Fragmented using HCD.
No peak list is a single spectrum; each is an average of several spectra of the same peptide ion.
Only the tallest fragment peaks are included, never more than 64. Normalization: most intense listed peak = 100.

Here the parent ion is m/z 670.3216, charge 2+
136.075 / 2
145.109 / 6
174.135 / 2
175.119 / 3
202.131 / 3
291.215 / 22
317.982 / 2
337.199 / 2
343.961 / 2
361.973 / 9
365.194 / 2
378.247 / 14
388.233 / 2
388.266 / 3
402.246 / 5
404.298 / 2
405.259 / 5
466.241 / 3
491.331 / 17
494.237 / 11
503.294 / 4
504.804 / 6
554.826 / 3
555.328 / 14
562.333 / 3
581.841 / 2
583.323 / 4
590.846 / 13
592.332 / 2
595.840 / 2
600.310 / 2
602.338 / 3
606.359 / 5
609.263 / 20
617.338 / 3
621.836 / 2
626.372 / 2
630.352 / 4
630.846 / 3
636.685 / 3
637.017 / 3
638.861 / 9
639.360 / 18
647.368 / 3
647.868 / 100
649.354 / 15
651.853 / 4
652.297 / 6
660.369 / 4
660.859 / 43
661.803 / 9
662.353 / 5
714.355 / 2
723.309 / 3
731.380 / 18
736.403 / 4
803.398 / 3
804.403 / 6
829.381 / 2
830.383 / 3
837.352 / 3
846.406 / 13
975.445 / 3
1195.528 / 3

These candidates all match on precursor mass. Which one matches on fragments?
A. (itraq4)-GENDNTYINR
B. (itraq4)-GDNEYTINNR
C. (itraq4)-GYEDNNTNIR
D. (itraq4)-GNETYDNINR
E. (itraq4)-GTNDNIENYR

(itraq4)-GYEDNNTNIR, option C. Counting the matched b and y ions gives 3 for A, 4 for B, 13 for C, 3 for D and 2 for E.

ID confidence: 99%
Annotated peaks: y1 (175.119), y3 (402.246), y4 (503.294), y5 (617.338), y6 (731.380), y7 (846.406), y8 (975.445), b1 (202.131), b2 (365.194), b3 (494.237), b4 (609.263), b5 (723.309), b6 (837.352), y5-NH3 (600.310), y6-NH3 (714.355), y7-NH3 (829.381), a1 (174.135), a2 (337.199), a3 (466.241), p-NH3 2+ (661.803), imm(Y) (136.075), tag ion (145.109)